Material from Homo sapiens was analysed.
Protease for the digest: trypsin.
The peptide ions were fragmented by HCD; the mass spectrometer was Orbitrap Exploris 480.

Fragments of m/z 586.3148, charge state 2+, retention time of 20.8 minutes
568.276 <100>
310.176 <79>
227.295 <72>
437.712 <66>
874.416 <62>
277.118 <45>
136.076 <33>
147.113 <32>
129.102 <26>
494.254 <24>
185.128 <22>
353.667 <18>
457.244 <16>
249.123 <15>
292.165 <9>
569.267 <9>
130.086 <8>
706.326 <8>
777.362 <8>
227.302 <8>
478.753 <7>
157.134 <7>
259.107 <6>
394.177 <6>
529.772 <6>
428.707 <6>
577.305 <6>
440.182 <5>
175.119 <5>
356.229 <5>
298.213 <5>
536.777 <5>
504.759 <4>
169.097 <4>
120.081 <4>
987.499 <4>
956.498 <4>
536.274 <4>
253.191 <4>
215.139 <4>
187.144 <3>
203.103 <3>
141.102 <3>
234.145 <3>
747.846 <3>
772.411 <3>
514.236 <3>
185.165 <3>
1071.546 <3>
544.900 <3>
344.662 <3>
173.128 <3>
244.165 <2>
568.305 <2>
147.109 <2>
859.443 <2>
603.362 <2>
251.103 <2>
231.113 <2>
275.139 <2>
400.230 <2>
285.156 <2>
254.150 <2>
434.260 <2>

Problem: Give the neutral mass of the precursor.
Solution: Evaluating 2 × (m/z − 1.00728) gives 1170.615 Da.

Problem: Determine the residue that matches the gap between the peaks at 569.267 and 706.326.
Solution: The separation is 137.059, consistent with histidine (H) at residue mass 137.059.

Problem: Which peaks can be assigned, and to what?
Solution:
175.119,y1+ +R
569.267,y5+
706.326,y6+ +H
353.667,y6++
777.362,y7+ +A
874.416,y8+ +P
437.712,y8++
987.499,y9+ +L
494.254,y9++
529.772,y10++ +A
185.128,b2+ +LA
298.213,b3+ +L
603.362,b6+ +PAH
344.662,y6-H2O++
428.707,y8-H2O++
157.134,a2+
577.305,precursor-H2O++
136.076,Y immonium

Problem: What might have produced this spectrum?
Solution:
1. LALPAHSYSGR: high, 99%